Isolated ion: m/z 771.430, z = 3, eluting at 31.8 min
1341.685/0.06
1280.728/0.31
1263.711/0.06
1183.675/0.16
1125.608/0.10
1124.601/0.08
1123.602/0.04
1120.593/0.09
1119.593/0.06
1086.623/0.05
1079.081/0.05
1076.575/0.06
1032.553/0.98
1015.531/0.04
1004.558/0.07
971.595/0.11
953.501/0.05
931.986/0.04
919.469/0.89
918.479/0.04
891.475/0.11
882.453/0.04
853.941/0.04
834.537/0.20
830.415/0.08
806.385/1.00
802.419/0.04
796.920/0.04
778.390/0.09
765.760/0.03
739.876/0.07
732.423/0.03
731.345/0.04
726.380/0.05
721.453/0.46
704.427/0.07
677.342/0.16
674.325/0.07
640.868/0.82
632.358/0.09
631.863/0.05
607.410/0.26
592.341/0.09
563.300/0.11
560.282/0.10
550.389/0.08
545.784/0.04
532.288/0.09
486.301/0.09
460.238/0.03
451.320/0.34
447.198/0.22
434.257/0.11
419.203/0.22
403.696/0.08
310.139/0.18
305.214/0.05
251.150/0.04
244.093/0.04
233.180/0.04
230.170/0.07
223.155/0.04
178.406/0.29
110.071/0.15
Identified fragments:
y1 451.320
y2 550.389
y3 607.410
y4 721.453
y5 834.537
y6 971.595
y6++ 486.301
y7 1086.623
y8 1183.675
y8++ 592.341
y9 1280.728
y9++ 640.868
b1 434.257
b2 563.300
b3 677.342
b4 806.385
b5 919.469
b6 1032.553
b9 1341.685
b10++ 739.876
y4-NH3 704.427
y9-NH3 1263.711
y9-H2O++ 631.863
y9-NH3++ 632.358
b6-NH3 1015.531
a4 778.390
a5 891.475
a6 1004.558
precursor-NH3+++ 765.760
internal-HL-CO 223.155
internal-EN 244.093
internal-HL 251.150
internal-PPD 310.139
internal-PPDH 447.198
internal-PPDHL 560.282
internal-PPDHLN 674.325
immonium H 110.071
whole tag 305.214
Suggested sequence: [TMTpro]-EENEILPPDHLNGVK[TMTpro] (near certain, 99%)
PTMs: a TMTpro tag on the N-terminus and a TMTpro tag on K15
Molecular formula: C90[13C]14H168N22[15N]4O32
Monoisotopic mass: 2311.2669 Da
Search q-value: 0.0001
Organism: Homo sapiens
Neutral mass: 2311.268 Da

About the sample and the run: The origin of the sample is Homo sapiens. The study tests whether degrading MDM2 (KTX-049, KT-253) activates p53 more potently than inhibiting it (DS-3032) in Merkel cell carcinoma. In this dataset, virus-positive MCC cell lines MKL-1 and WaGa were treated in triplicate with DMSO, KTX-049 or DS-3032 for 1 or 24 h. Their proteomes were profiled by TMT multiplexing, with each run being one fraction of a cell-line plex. Cleaved with trypsin. MS2 spectra: HCD, acquired on Orbitrap Fusion Lumos.